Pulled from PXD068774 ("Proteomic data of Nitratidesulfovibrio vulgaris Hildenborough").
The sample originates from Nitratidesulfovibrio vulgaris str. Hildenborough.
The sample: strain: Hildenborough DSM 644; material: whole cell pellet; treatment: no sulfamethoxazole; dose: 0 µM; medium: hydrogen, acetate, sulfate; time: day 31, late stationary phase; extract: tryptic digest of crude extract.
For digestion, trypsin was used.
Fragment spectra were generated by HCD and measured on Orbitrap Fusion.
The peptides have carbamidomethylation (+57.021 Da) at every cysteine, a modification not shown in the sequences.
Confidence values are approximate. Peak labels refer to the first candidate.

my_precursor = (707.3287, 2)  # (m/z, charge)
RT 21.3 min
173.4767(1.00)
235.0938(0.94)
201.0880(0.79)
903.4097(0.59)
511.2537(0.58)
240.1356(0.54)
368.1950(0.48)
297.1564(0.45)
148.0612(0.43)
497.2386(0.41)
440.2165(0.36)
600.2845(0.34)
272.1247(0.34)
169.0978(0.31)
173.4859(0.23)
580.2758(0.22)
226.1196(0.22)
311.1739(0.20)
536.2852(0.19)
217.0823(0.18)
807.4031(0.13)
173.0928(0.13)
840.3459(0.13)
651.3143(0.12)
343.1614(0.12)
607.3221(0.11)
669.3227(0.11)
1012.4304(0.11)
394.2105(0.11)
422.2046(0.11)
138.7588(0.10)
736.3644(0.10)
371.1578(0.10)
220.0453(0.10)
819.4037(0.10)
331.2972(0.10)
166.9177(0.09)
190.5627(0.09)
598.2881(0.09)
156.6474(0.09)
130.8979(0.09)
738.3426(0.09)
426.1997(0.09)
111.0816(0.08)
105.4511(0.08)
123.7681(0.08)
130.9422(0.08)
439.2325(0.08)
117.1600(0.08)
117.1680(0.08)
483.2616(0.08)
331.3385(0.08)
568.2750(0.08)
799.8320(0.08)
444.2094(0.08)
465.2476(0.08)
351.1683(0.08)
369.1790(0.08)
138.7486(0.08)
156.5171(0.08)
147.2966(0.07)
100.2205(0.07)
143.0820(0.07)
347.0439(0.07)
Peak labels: 148.06 [y1]; 173.09 [a2]; 201.09 [b2]; 217.08 [y2-H2O]; 235.09 [y2]; 240.14 [int APA]; 272.12 [b3]; 297.16 [int APQ]; 311.17 [int APAA]; 351.17 [b4-H2O]; 368.20 [int AAPQ]; 369.18 [b4]; 422.20 [b5-H2O]; 440.22 [b5]; 465.25 [int PAAPQ]; 483.26 [a6]; 497.24 [int PQAAE]; 511.25 [b6]; 536.29 [int PAAPQA]; 598.29 [int PQAAET]; 736.36 [b8]; 807.40 [b9]; 903.41 [y9]
What it could be: {"AEAPAAPQAAETASE": 0.99}
Intensity explained: 57%
Bond coverage: 9 of 14
Protein: Ech hydrogenase, subunit EchF, putative (DVU_0429, Q72EY9)
Protein positions: 119-133
Taxon: Nitratidesulfovibrio vulgaris
Observed mass: 1412.643 Da